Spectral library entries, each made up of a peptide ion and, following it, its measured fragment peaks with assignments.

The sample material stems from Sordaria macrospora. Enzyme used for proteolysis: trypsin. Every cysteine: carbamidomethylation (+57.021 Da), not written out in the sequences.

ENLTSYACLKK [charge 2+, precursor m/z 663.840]
102.053	10	a1+
126.446	1	?
126.463	1	?
129.065	1	?
129.102	19	y1-H2O+
130.086	7	y1-NH3+
133.043	1	immonium C(cam)
136.075	2	immonium Y
147.113	12	y1+
157.133	2	?
171.076	2	?
181.060	5	?
187.143	4	int. LT-CO
197.129	1	int. LT-H2O
198.088	2	?
199.070	9	?
200.139	2	int. NL-CO
209.055	6	?
215.139	7	int. LT
216.097	5	a2+
223.107	2	?
226.056	1	?
226.082	38	b2-H2O+
228.134	2	int. NL
232.074	2	int. AC
242.186	6	int. LK
244.093	65	b2+
254.151	1	?
257.196	2	y2-H2O+
274.121	5	int. CL
275.208	16	y2+
294.144	9	?
311.171	19	?
312.156	1	?
322.142	2	int. SYA
329.182	2	a3+
339.166	16	b3-H2O+
340.150	2	b3-NH3+
345.158	1	int. ACL
345.846	1	?
357.177	11	b3+
377.185	2	?
388.290	5	y3+
391.714	1	y6++
394.206	1	?
395.139	2	int. YAC
395.191	3	?
402.215	2	int. CLK
405.179	3	?
422.204	8	?
423.186	12	int. TSYA
440.213	17	b4-H2O+
441.199	3	b4-NH3+
453.124	3	?
482.168	2	int. SYAC
485.755	10	y8++
491.225	6	?
492.210	3	?
504.241	2	?
508.223	2	int. YACL
509.237	5	?
510.218	2	?
528.227	1	b5-NH3+
542.293	8	y9++
548.322	15	y4+
549.344	1	?
565.205	1	?
567.259	2	?
570.379	1	?
583.222	1	?
595.255	3	?
599.317	2	y10++
605.284	2	?
619.357	27	y5+
645.824	3	?
646.316	5	?
654.835	17	prec-H2O++
672.296	3	?
673.280	2	?
678.284	5	?
696.296	4	?
782.423	38	y6+
824.397	2	?
842.408	2	?
869.458	91	y7+
870.445	2	?
952.487	3	y8-H2O+
970.500	100	y8+
1083.585	30	y9+
1208.590	4	?
Estimated confidence: 99%

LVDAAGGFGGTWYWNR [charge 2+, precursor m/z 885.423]
126.458	1	?
129.102	4	?
136.076	13	immonium Y
147.114	1	?
159.077	2	int. GT
159.092	6	immonium W
173.129	7	?
175.119	7	y1+
185.165	27	a2+
187.072	6	int. DA
200.140	1	?
201.123	1	?
211.143	1	?
211.180	2	?
213.087	2	?
213.160	15	b2+
215.103	3	int. VD
226.155	1	?
228.135	1	?
229.118	2	?
233.128	5	?
235.143	2	?
239.176	3	?
244.093	1	?
244.167	4	?
256.166	1	?
258.109	15	int. DAA
261.124	3	?
272.134	2	y2-NH3+
286.140	8	int. VDA
289.162	10	y2+
299.138	2	?
300.155	3	?
301.839	3	?
311.172	2	?
312.156	1	?
315.130	3	int. DAAG
328.187	30	b3+
339.169	1	?
354.204	3	?
357.179	5	int. VDAA
371.188	9	?
371.237	1	?
372.151	3	?
389.184	4	?
399.223	10	b4+
414.205	1	?
425.240	4	?
426.196	3	?
428.213	2	?
442.265	3	a5+
458.215	2	y3-NH3+
459.203	1	?
470.260	1	b5+
471.220	1	?
475.241	18	y3+
485.233	1	?
501.276	1	?
519.220	3	?
544.309	2	?
572.299	1	?
584.303	2	b7+
599.307	4	?
638.305	17	y4+
716.307	2	?
824.385	16	y5+
861.492	2	?
918.426	1	?
925.435	8	y6+
927.437	4	?
982.454	19	y7+
998.460	1	?
1021.463	2	y8-H2O+
1039.474	63	y8+
1069.534	1	?
1169.523	2	y9-NH3+
1186.540	25	y9+
1187.559	2	?
1226.546	2	y10-NH3+
1237.615	2	?
1243.572	41	y10+
1282.571	4	y11-H2O+
1283.556	2	y11-NH3+
1300.583	100	y11+
1327.614	1	?
1353.607	2	y12-H2O+
1371.625	51	y12+
1425.640	1	y13-NH3+
1442.668	12	y13+
1539.680	1	y14-H2O+
1557.693	26	y14+
1558.673	2	?
2080.130	9	?
Estimated confidence: 99%

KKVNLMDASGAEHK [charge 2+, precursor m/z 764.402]
110.071	44	immonium H
126.457	8	?
129.102	77	y1-H2O+
147.113	6	y1+
156.077	8	?
198.429	8	?
222.159	6	?
257.198	17	b2+
266.160	11	y2-H2O+
284.172	38	y2+
338.255	5	b3-H2O+
356.264	21	b3+
481.578	6	?
583.391	9	b5+
691.338	9	b13++
699.340	40	y7+
700.348	52	y13++
714.430	10	b6+
755.391	32	prec-H2O++
814.363	35	y8+
829.462	18	b7+
927.405	11	y9-H2O+
945.407	71	y9+
1058.492	32	y10+
1115.593	16	b11+
1172.537	77	y11+
1244.624	72	b12+
1271.602	100	y12+
1399.676	23	y13+
1485.728	13	?
Estimated confidence: 99%